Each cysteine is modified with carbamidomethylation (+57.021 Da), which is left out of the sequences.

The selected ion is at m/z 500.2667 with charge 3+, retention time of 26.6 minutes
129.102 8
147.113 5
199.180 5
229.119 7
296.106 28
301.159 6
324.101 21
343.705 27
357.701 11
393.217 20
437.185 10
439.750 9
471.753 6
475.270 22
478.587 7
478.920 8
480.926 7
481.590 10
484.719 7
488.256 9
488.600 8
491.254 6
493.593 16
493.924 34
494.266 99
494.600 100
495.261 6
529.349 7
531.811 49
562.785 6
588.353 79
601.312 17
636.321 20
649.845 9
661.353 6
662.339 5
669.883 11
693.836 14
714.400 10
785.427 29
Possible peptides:
  CYIIAGTASKSISK - very likely
Theoretical neutral mass: 1497.7861 Da
Precursor mass error: -5.2 ppm
Share of listed intensity explained: 58%
Backbone bonds with an ion: 6 of 13
Ions assigned: 147.113 y1, 439.750 y9^2, 475.270 y10^2, 531.811 y11^2, 588.353 y12^2, 669.883 y13^2, 324.101 b2, 437.185 b3, 129.102 y1-18, 296.106 a2, 494.266 parent-18^3, 494.600 parent-18^3+i

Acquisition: Sample conditions: run type: standard. Spectra were acquired by HCD fragmentation. No biological sample was used; the peptides were synthesised.